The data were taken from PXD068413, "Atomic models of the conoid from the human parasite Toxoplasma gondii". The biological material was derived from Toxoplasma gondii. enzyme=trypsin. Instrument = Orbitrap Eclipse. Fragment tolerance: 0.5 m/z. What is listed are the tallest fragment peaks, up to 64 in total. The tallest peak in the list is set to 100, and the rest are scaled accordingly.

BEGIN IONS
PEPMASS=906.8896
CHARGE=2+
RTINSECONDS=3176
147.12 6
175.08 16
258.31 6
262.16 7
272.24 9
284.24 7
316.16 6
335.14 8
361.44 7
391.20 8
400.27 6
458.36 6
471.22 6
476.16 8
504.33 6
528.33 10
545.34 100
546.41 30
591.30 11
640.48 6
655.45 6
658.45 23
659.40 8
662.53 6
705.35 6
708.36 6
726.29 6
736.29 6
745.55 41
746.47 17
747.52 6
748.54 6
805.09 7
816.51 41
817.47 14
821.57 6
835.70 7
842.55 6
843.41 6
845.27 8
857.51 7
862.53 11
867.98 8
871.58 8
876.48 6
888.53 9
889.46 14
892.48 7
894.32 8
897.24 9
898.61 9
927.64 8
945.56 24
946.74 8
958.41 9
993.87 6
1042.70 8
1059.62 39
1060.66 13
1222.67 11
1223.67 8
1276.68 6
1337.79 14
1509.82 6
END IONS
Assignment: SSEGDDYNEASLPLC(cam)R (very high)
PTMs: carbamidomethylation on C15
Molecular formula: C73H113N21O31S
Calculated monoisotopic mass: 1811.7632 Da
Cleavages seen: 10 of 15
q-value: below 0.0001
Species: Toxoplasma gondii
Precursor neutral mass: 1811.765 Da
Fragment ions: 545.34: y4; 816.51: y7; 745.55: y6; 1059.62: y9; 546.41: y4 isotope; 945.56: y8; 658.45: y5; 746.47: y6 isotope; 175.08: b2 or y1; 817.47: y7 isotope; 1337.79: y11; 1060.66: y9 isotope; 591.30: b6; 1222.67: y10; 528.33: y4-NH3; 476.16: b5; 335.14: y2; 1223.67: y10 isotope; 659.40: y5 isotope; 1042.70: y9-NH3; 927.64: y8-H2O; 946.74: y8 isotope; 458.36: b5-H2O; 640.48: y5-H2O; 1509.82: y13; 726.29: a7; 736.29: b7-H2O; 147.12: a2